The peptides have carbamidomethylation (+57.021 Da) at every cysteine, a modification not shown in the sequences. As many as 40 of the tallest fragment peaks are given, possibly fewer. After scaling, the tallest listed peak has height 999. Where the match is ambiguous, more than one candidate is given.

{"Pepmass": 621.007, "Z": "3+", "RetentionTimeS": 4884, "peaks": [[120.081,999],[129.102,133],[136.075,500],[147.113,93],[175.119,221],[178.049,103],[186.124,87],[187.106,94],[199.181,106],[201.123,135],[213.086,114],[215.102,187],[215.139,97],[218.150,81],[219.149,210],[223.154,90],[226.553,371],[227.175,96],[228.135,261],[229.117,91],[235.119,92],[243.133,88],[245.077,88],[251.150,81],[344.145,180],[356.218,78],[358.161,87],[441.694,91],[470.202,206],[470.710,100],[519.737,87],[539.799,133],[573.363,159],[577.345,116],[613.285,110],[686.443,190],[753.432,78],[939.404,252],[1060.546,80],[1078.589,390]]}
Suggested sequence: VDEILNVPDLVEIQHK
Conf.: 90%
Theoretical neutral mass: 1859.9993 Da; Backbone bonds with an ion: 5 of 15; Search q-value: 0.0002; Species: Fervidobacterium pennivorans; Neutral mass: 1859.999 Da
Fragment assignments: 147.113 is y1 +K; 753.432 is y6; 1078.589 is y9 +PDL; 539.799 is y9(2+); 215.102 is b2 +VD; 344.145 is b3 +E; 129.102 is y1-18; 187.106 is a2

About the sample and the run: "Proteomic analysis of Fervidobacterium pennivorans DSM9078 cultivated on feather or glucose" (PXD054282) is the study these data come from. Material from Fervidobacterium pennivorans DSM 9078 was analysed. Experimental condition: strain: DSM 9078; genome: CP003260. Protein digestion was performed with trypsin. Spectra were acquired on Orbitrap Exploris 480.